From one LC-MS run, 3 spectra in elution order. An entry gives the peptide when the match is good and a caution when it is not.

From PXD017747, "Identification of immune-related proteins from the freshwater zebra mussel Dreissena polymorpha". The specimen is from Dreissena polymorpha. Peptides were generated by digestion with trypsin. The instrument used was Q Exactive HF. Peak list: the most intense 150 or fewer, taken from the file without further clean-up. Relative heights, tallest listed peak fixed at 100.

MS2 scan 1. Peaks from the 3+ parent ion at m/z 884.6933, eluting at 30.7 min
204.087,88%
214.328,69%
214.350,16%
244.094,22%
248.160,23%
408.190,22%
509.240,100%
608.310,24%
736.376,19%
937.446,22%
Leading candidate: DGAQFKDEC(cam)NTC(cam)QC(cam)SNGAVTC(cam)TK isolated at M+1, good
Modified residues: carbamidomethylation on C9, carbamidomethylation on C12, carbamidomethylation on C14 and carbamidomethylation on C21; Formula: C102H163N33O42S4
Peak identities:
244.094 b3
248.160 y2
408.190 y3
509.240 y4
608.310 y5
736.376 y7
937.446 y9

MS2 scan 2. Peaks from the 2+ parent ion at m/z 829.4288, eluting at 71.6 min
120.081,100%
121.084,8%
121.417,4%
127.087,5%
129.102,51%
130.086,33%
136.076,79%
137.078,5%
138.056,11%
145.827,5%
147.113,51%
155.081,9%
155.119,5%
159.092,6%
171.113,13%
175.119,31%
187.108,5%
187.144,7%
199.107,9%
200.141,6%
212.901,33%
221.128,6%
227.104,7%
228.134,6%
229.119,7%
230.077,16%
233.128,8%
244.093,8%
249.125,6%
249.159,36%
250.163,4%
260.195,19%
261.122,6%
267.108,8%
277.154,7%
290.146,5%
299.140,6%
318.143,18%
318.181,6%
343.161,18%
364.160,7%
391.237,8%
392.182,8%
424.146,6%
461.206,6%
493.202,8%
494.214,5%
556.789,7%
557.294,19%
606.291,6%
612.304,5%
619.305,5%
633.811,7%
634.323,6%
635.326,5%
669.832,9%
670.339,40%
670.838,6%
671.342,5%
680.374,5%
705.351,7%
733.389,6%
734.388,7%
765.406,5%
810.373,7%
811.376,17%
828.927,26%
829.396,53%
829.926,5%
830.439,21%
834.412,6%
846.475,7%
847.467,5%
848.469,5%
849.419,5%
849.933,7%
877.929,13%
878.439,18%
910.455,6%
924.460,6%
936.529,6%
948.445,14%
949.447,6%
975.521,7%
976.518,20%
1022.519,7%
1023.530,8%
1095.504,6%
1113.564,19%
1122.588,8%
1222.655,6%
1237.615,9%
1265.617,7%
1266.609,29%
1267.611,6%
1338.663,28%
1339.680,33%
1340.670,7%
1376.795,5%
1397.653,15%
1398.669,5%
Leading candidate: LGFPEHELVQDMIK isolated at M+2, firm
Modified residues: none; Formula: C75H118N18O22S
Peak identities:
120.081 imm. F
121.084 imm. F M+1
129.102 y1-H2O
130.086 y1-NH3
147.113 y1
171.113 b2
260.195 y2
318.181 b3
343.161 int(VQD)
364.160 int(PEH)
391.237 y3
493.202 int(PEHE)
556.789 y9 2+
557.294 y9 2+ M+1
606.291 int(PEHEL)
612.304 y10-H2O 2+
634.323 y5
635.326 y5 M+1
669.832 y11 2+
670.339 y11 2+ M+1
670.838 y11 2+ M+2
671.342 y11 2+ M+3
705.351 int(PEHELV)
733.389 y6
734.388 y6 M+1
810.373 b7
811.376 b7 M+1
846.475 y7
975.521 y8
976.518 y8 M+1
1022.519 b9
1023.530 b9 M+1
1237.615 a11
1265.617 b11
1266.609 b11 M+1
1267.611 b11 M+2
1338.663 y11

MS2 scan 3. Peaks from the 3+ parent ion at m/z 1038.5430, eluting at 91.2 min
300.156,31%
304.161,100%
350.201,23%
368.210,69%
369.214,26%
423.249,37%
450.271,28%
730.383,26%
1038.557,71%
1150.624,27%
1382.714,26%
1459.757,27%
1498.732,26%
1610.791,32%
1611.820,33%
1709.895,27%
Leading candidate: LADGLDDLPEILHVLDSFSSSNKLLDER isolated at M+2, tentative
Peak identities:
300.156 b3
304.161 y2
1382.714 y12
1610.791 y14
1709.895 y15